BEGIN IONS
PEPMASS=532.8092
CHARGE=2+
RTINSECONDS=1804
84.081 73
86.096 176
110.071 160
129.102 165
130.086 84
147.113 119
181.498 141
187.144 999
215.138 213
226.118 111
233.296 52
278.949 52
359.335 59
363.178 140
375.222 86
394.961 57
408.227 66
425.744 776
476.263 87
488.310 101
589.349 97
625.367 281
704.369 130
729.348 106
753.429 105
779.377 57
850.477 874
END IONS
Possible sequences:
1. TLPQHILDK (near certain)
Modifications: none
Calculated monoisotopic mass: 1063.6026 Da
Intensity explained: 89%
Bond coverage: 6 of 8
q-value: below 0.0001
Protein match: Polypeptide n-acetylgalactosaminyltransferase 12, putative (TGME49_258770, A0A125YYQ7)
Residues: 204-212
Precursor neutral mass: 1063.604 Da
Order taken from the database: T1-L2, L7-D8
Peak annotations: a2 at 187.144, y7 at 850.477, y7(2+) at 425.744, y5 at 625.367, b2 at 215.138, L/I immonium at 86.096, y1-H2O at 129.102, H immonium at 110.071, internal PQH at 363.178, internal PQHILD at 704.369, y1 at 147.113, internal PQ at 226.118, y6 at 753.429, y4 at 488.310, internal PQHIL at 589.349, internal LPQH at 476.263, y3 at 375.222, y1-NH3 at 130.086, K-NH3 immonium at 84.081

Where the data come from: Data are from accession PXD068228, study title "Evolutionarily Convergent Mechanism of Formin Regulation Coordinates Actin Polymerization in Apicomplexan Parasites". Sample species: Toxoplasma gondii ME49. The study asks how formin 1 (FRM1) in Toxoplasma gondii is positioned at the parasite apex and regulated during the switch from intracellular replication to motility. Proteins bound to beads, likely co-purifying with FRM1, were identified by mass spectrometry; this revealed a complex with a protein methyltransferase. The sample: strain: ME49; extract: in-gel tryptic digest. Proteins were subjected to digestion with trypsin. Data acquired on Orbitrap Eclipse.